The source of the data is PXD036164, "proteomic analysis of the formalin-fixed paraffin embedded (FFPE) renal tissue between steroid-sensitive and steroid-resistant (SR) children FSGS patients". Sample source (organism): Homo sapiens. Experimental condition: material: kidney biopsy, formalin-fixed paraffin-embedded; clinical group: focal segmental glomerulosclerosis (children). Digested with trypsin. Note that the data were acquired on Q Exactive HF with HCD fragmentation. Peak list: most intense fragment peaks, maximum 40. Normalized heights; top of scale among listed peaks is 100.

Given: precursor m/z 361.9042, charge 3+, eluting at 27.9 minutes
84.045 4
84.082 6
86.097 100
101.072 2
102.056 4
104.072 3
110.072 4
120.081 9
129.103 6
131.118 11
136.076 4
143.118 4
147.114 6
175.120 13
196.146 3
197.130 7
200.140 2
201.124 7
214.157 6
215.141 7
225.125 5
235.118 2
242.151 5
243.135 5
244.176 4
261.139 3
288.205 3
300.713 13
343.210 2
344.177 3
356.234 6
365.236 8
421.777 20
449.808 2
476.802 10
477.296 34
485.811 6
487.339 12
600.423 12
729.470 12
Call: LQELKAILR, probability 0.90
Formula: C49H90N14O13 | Error: +8.8 ppm | Bonds covered: 5 of 8 | From protein: Mediator of RNA polymerase II transcription subunit 14 (MED14, O60244) | Organism: Homo sapiens | Order not shown by the fragments: E3-L4, K5-I7
Peak annotations: 84.045 (immonium E-H2O), 84.082 (immonium K-NH3), 86.097 (immonium L/I), 101.072 (immonium Q), 102.056 (immonium E), 175.120 (y1), 200.140 (internal-KA), 214.157 (a2), 215.141 (internal-EL-CO), 225.125 (b2-NH3), 242.151 (b2), 243.135 (internal-EL), 288.205 (y2), 300.713 (y5(2+)), 421.777 (y7(2+)), 476.802 (y8-H2O(2+)), 477.296 (y8-NH3(2+)), 485.811 (y8(2+)), 600.423 (y5)